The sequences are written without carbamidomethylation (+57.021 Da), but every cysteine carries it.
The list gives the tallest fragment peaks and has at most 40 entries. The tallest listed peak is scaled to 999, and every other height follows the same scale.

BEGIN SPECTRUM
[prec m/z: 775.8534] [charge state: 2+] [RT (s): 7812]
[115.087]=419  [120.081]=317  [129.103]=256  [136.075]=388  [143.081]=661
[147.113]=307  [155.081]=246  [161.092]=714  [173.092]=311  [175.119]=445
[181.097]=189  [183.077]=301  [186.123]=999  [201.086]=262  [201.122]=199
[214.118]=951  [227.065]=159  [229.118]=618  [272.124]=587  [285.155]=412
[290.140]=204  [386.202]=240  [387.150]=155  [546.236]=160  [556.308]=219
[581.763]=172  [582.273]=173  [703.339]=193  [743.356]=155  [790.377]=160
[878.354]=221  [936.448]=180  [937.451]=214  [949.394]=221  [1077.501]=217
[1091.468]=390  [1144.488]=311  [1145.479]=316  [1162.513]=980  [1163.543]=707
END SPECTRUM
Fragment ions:
ion	m/z
y2 +AA	161.092
b2 +NV	214.118
b3 +A	285.155
b4 +T	386.202
b6 +GL	556.308
b7 +M[Oxidation]	703.339
b8 +S	790.377
b11 +ADD	1091.468
y2-H2O	143.081
y3-H2O	272.124
b12-H2O	1144.488
b12-NH3	1145.479
a2	186.123
AT-H2O internal	155.081
AT internal	173.092
EA-H2O internal	183.077
EA internal	201.086
VE-CO internal	201.122
VE internal	229.118
Likeliest peptide: NVATGLM[Oxidation]SADDAVEAA
Est. probability: 0.99
Matched intensity: 56%; Order not shown by the fragments: N1-V2, G5-L6, A9-D11, A12-E14

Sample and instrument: Cell pellets lysed in SDT buffer with bead beating and heating; FASP tryptic digestion; nanoLC on 50 cm PepMap C18 column, 260 min gradient, Q Exactive Plus Orbitrap; 13C/12C of peptides by Calis-p. Enzymatic digestion was performed using trypsin. MS/MS fragmentation: HCD.